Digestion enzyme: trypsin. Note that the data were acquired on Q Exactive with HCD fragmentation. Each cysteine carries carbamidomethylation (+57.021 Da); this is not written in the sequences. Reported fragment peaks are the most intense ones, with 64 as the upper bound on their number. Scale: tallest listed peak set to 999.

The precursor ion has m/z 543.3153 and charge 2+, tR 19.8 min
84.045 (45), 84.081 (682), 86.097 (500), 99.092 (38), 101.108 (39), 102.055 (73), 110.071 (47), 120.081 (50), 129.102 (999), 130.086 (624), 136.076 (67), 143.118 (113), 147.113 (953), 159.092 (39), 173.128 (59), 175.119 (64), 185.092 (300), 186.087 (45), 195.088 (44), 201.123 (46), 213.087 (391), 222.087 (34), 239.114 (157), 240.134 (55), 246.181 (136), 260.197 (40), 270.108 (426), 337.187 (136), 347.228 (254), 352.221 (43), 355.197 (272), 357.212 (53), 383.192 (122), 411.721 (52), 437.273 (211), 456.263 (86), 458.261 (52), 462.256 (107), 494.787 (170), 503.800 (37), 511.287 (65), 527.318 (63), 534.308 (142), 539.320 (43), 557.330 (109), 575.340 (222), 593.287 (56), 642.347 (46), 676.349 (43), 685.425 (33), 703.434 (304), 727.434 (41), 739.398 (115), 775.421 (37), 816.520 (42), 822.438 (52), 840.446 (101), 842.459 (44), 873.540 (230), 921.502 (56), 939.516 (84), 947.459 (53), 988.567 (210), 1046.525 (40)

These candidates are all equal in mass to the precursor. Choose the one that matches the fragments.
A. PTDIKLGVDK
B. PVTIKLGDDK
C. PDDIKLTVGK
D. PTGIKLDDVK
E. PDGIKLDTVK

PDGIKLDTVK, choice E. How many b and y ions match? 4 for A, 4 for B, 7 for C, 6 for D and 19 for E.

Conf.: 0.99
Assignments:
| m/z | ion |
|---|---|
| 84.081 | immonium K-NH3 |
| 86.097 | immonium L/I |
| 101.108 | immonium K |
| 129.102 | y1-H2O |
| 130.086 | y1-NH3 |
| 147.113 | y1 |
| 173.128 | internal TV-CO |
| 185.092 | a2 |
| 201.123 | internal TV |
| 213.087 | b2 |
| 246.181 | y2 |
| 270.108 | b3 |
| 347.228 | y3 |
| 352.221 | y6++ |
| 355.197 | a4 |
| 357.212 | internal KLD |
| 383.192 | b4 |
| 411.721 | b8-H2O++ |
| 437.273 | y8++ |
| 458.261 | internal KLDT |
| 462.256 | y4 |
| 494.787 | y9++ |
| 511.287 | b5 |
| 534.308 | precursor-H2O++ |
| 557.330 | y5-H2O |
| 575.340 | y5 |
| 685.425 | y6-H2O |
| 703.434 | y6 |
| 739.398 | b7 |
| 816.520 | y7 |
| 822.438 | b8-H2O |
| 840.446 | b8 |
| 873.540 | y8 |
| 921.502 | b9-H2O |
| 939.516 | b9 |
| 988.567 | y9 |